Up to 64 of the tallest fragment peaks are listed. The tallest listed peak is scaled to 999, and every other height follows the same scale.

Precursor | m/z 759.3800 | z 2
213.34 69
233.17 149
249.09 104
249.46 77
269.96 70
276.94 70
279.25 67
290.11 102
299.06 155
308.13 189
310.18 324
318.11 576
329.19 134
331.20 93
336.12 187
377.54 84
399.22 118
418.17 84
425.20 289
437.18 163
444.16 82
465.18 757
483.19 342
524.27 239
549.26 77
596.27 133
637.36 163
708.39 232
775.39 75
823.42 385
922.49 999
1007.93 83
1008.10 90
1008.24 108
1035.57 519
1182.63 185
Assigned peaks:
b2	249.09
a3	308.13
y2	310.18
b3-H2O	318.11
b3	336.12
internal-IVDA	399.22
y3	425.20
b4-H2O	465.18
b4	483.19
y4	524.27
b5	596.27
y5	637.36
y6	708.39
y7	823.42
y8	922.49
y9	1035.57
y10	1182.63
Ranked matches:
1) (+27.99)-YGSFIVDALVDYK	90%
Mods: formylation on the N-terminus
Elemental formula: C72H104N14O22
Precursor mass error: +0.3 ppm
Matched intensity: 76%
Bond coverage: 10 of 12
Measured neutral mass: 1516.745 Da
Stretches of unproven order: Y1-G2, Y12-K13

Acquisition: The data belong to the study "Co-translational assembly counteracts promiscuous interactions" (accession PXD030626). The sample analysed here came from Saccharomyces cerevisiae. Protease for the digest: trypsin. Instrument for these spectra: Orbitrap Fusion Lumos. Where isotope peaks gave a fragment's charge, it was converted to its singly charged m/z.